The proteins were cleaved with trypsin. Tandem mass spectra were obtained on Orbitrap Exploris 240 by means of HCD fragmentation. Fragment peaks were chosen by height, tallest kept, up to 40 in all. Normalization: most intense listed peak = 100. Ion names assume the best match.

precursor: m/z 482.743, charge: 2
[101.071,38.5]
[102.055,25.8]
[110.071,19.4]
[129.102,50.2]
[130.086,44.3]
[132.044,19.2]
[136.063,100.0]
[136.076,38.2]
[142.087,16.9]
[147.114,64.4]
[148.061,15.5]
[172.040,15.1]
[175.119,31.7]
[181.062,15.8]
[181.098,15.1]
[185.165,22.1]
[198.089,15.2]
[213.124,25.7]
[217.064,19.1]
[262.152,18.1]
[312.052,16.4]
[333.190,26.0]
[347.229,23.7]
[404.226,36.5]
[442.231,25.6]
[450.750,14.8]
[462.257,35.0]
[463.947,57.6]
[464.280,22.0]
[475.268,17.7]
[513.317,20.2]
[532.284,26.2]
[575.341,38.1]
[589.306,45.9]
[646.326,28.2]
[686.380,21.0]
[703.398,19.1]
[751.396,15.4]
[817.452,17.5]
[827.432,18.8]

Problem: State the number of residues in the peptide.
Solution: Number of residues: 8.

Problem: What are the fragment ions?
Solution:
147.114 y1+ +K
347.229 y3+ +SI
462.257 y4+ +D
575.341 y5+ +L
703.398 y6+ +Q
817.452 y7+ +N
129.102 y1-H2O+
130.086 y1-NH3+
686.380 y6-NH3+
198.089 b2-CH4SO+
101.071 immonium Q

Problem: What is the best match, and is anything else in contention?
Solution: M(+15.99)NQLDSIK
ID confidence: confident, 99%

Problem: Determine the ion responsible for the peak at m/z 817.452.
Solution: You are looking at y7+ at m/z 817.452, which corresponds to the last 7 residues (NQLDSIK), charge 1+.

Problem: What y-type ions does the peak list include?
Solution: y1, y3, y4, y5, y6 and y7.